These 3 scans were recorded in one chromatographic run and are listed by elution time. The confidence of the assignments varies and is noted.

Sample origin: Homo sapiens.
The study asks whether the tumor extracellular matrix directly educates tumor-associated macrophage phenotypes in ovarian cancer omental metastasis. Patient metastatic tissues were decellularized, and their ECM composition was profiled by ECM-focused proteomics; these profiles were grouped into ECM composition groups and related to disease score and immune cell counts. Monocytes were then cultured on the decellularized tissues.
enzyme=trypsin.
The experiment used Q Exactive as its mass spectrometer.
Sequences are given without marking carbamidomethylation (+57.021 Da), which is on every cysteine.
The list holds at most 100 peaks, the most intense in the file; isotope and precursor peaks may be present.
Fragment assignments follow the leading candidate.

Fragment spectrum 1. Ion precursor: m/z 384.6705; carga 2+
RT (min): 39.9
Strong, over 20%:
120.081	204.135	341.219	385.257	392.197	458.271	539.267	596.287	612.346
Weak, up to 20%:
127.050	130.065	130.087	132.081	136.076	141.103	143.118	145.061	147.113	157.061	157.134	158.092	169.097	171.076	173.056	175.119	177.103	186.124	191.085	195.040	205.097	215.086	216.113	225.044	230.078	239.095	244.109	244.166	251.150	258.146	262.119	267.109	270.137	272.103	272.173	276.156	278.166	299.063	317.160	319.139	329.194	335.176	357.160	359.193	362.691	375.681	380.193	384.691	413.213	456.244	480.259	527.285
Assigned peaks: 392.197: y4+; 596.287: y6+; 539.267: y5+; 204.135: y2+; 120.081: imm(F); 335.176: y3+; 173.056: b2+; 145.061: a2+; 186.124: y2-H2O+; 230.078: b3+; 262.119: int(GGF); 147.113: y1+; 177.103: int(GF-CO); 130.087: y1-NH3+; 270.137: y5++; 319.139: int(GGFG); 205.097: int(GF)
Top candidate: DGGFGMGK
ID confidence: 0.99
Backbone bonds with an ion: 6 of 7 | Species: Homo sapiens | Observed mass: 767.326 Da

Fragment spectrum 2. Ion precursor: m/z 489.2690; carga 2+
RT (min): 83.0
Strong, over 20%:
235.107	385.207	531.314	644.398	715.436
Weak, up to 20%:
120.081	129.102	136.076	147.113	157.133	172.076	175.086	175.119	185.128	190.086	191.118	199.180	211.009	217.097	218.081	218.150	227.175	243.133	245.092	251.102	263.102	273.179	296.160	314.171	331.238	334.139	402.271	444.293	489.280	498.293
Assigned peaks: 715.436: y7+; 235.107: a2+; 644.398: y6+; 531.314: y5+; 385.207: int(ALEA); 263.102: b2+; 314.171: int(ALE); 402.271: y4+; 334.139: b3+; 218.150: y2+; 120.081: imm(F); 185.128: int(AL); 157.133: int(AL-CO); 243.133: int(LE); 147.113: y1+; 296.160: int(ALE-H2O); 129.102: y1-H2O+; 245.092: b2-H2O+
Top candidate: DFALEALAK
ID confidence: 0.50
Other possibilities: DFAIEALAK [0.50]
The sequence fits with Ile and with Leu.
Observed mass: 976.523 Da

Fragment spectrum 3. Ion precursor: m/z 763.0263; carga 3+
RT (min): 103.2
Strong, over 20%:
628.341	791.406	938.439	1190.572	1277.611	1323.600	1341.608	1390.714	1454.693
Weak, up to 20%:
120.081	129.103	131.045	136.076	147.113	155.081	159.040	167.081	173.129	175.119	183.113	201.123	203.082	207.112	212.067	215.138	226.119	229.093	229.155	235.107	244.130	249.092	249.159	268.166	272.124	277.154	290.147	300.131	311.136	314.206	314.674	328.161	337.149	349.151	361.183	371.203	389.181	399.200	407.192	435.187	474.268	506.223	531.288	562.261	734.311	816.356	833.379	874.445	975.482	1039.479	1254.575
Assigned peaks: 628.341: y6+; 1341.608: y13+; 1277.611: y13-CH4SO+; 791.406: y7+; 1454.693: y14+; 1190.572: y12-CH4SO+; 938.439: y8+; 1323.600: y13-H2O+; 1254.575: y12+; 975.482: y9-CH4SO+; 874.445: y8-CH4SO+; 1039.479: y9+; 833.379: b7+; 272.124: b2+; 531.288: y5+; 435.187: b3+; 734.311: b6+; 816.356: b7-NH3+; 361.183: y3+; 328.161: int(NNV); 136.076: imm(Y); 314.674: y6++; 506.223: b4+; 562.261: y10-NH3++; 229.093: int(NN); 399.200: int(ANNV); 175.119: y1+; 474.268: y4+; 300.131: int(ANN); 407.192: a3+; 201.123: int(LS); 244.130: a2+; 349.151: int(YAN); 290.147: y2+; 277.154: int(LY); 159.040: b1+; 249.159: int(LY-CO); 183.113: int(LS-H2O); 173.129: int(LS-CO); 268.166: int(PGI); 235.107: int(YA); 155.081: int(PG); 249.092: int(TM(ox)); 131.045: a1+; 207.112: int(YA-CO)
Top candidate: (carb)-DLYANNVLSGGTTM(ox)YPGIADR
ID confidence: 0.50
Observed mass: 2286.057 Da